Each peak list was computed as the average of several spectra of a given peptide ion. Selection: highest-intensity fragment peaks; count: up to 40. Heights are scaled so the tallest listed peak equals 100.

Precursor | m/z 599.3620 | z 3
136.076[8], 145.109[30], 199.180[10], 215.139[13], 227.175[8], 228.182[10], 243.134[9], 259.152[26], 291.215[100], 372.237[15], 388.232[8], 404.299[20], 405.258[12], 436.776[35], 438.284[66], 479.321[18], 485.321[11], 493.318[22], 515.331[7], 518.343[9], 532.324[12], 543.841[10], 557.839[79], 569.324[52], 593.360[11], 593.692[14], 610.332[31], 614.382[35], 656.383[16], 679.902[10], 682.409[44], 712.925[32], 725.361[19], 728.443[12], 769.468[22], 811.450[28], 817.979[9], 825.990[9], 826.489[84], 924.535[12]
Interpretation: (+144.10)-NILDK(+144.10)IELMFK(+144.10) (0.99)
Elemental formula: C75[13C]9H142N17[15N]3O20S
Theoretical neutral mass: 1795.0643 Da
Intensity explained: 73%
Backbone bonds with an ion: 9 of 10
Order taken from the database: D4-K5
Annotation:
145.11  intact tag
199.18  internal-IL-CO
215.14  internal-IE-CO
227.18  internal-IL
243.13  internal-IE
259.15  b1
291.22  y1
372.24  b2
388.23  internal-DK(+144.10)
436.78  b5^2+
438.28  y2
485.32  b3
493.32  b6^2+
515.33  internal-K(+144.10)IE
557.84  b7^2+
569.32  y3
593.36  p-H2O^3+
593.69  p-NH3^3+
614.38  b8^2+
656.38  y8^2+
679.90  b9^2+
682.41  y4
712.93  y9^2+
769.47  y10^2+
811.45  y5
924.54  y6

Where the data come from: The sample is from Plasmodium falciparum. Fragmentation was carried out by HCD.